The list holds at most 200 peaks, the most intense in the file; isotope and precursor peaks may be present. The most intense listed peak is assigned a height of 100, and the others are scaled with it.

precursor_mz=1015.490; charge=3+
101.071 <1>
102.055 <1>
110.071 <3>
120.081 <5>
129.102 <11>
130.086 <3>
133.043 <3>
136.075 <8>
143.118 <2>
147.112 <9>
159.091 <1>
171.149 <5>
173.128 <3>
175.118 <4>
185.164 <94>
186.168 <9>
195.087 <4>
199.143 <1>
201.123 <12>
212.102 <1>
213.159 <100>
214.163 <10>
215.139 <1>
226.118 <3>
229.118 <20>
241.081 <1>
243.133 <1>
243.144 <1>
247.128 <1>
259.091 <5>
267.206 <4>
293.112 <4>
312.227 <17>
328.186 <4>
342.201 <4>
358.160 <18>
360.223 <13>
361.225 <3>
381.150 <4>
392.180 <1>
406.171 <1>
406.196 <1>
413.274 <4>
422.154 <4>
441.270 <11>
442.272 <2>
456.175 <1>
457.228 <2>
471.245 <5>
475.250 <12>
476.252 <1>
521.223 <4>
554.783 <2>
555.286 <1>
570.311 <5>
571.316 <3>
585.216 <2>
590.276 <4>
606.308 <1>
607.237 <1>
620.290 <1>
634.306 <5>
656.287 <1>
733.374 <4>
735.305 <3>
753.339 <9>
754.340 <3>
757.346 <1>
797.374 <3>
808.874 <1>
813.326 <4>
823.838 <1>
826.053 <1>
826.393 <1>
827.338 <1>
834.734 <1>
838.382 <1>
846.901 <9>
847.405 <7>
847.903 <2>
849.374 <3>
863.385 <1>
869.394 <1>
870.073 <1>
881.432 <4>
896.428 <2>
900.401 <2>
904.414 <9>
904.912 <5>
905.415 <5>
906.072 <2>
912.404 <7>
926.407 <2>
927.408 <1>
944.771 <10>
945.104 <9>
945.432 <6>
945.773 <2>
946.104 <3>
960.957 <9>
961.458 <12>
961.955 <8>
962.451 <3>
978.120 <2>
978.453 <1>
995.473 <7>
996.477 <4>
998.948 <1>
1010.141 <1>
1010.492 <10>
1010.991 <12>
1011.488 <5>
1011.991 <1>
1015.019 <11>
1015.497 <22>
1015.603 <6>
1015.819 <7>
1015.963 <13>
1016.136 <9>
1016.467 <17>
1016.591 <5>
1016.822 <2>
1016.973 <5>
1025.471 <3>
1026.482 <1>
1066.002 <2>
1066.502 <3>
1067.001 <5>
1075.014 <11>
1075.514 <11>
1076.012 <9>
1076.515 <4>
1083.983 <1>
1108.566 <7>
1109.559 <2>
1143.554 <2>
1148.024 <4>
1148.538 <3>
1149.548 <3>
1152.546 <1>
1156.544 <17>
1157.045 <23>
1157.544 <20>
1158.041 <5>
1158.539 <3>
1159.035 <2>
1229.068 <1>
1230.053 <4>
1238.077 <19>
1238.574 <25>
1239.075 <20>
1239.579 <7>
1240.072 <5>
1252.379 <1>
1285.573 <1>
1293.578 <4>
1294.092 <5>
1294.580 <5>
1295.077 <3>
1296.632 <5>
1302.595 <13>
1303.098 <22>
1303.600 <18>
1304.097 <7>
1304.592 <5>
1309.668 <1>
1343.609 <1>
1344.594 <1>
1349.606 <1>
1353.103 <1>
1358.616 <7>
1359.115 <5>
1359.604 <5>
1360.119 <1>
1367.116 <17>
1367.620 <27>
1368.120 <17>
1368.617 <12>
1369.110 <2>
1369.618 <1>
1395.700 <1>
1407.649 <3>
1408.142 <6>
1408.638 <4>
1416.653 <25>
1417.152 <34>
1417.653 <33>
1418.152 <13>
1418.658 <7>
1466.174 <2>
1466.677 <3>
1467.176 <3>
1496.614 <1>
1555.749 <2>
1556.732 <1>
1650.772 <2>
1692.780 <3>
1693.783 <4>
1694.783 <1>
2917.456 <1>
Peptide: LVVEEYYEVLDHC[Carbamidomethyl]SSILNKYDDNVK (prob. 0.99)
Chemical formula: C135H206N32O46S
Calculated monoisotopic mass: 3043.4485 Da
Explained intensity: 78%
Protein match: AH receptor-interacting protein (AIP, O00170)
Residues: 242-266
Species: Homo sapiens
Peak identities: 102.06 E immonium, 110.07 H immonium, 129.10 y1-H2O, 130.09 y1-NH3, 133.04 C(cam) immonium, 136.08 Y immonium, 147.11 y1, 171.15 int VV-CO, 173.13 int SI-CO, 185.16 a2, 186.17 a2 M+1, 199.14 int VV, 201.12 int SI, 213.16 b2, 214.16 b2 M+1, 229.12 int VE, 241.08 int EE-H2O, 243.14 int NK, 259.09 int EE, 293.11 int EY, 312.23 b3, 328.19 int VVE, 342.20 int EVL, 358.16 int VEE, 360.22 y3, 361.23 y3 M+1, 392.18 int YEV, 413.27 a4, 422.15 int EEY, 441.27 b4, 442.27 b4 M+1, 456.18 int EYY, 457.23 int VVEE, 475.25 y4, 476.25 y4 M+1, 521.22 int VEEY, 554.78 y9^2+, 555.29 y9^2+ M+1, 570.31 b5, 571.32 b5 M+1, 585.22 int EEYY, 590.28 y5, 733.37 b6, 753.34 y6, 754.34 y6 M+1, 838.38 y14-NH3^2+, 846.90 y14^2+, 847.41 y14^2+ M+1, 847.90 y14^2+ M+2, 881.43 y7, 904.41 y15^2+, 904.91 y15^2+ M+1, 905.42 y15^2+ M+2, 912.40 b15^2+, 944.77 y23^3+, 945.10 y23^3+ M+1, 945.43 y23^3+ M+2, 945.77 y23^3+ M+3, 960.96 y16^2+, 961.46 y16^2+ M+1, 961.96 y16^2+ M+2, 962.45 y16^2+ M+3, 995.47 y8, 996.48 y8 M+1, 1010.49 y17^2+, 1010.99 y17^2+ M+1, 1011.49 y17^2+ M+2, 1011.99 y17^2+ M+3, 1025.47 b8, 1026.48 b8 M+1, 1066.00 y18-H2O^2+, 1066.50 y18-NH3^2+, 1067.00 y18-NH3^2+ M+1, 1075.01 y18^2+, 1075.51 y18^2+ M+1, 1076.01 y18^2+ M+2, 1076.52 y18^2+ M+3, 1108.57 y9, 1109.56 y9 M+1, 1148.02 y19-NH3^2+, 1156.54 y19^2+, 1157.05 y19^2+ M+1, 1157.54 y19^2+ M+2, 1158.04 y19^2+ M+3, 1229.07 y20-H2O^2+, 1238.08 y20^2+, 1238.57 y20^2+ M+1, 1239.08 y20^2+ M+2, 1239.58 y20^2+ M+3, 1302.60 y21^2+, 1303.10 y21^2+ M+1, 1303.60 y21^2+ M+2, 1304.10 y21^2+ M+3, 1367.12 y22^2+, 1367.62 y22^2+ M+1, 1368.12 y22^2+ M+2, 1368.62 y22^2+ M+3, 1395.70 y12, 1407.65 y23-H2O^2+, 1408.14 y23-NH3^2+, 1408.64 y23-NH3^2+ M+1, 1416.65 y23^2+, 1417.15 y23^2+ M+1, 1417.65 y23^2+ M+2, 1418.15 y23^2+ M+3, 1466.17 y24^2+, 1466.68 y24^2+ M+1, 1467.18 y24^2+ M+2, 1555.75 y13

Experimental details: The analysed material came from Homo sapiens. Sample details: method: strong cation exchange fractionation; extract: strong cation exchange peptide fraction; fraction: SCX fraction X. Digestion of the proteins employed trypsin. Fragmentation by HCD.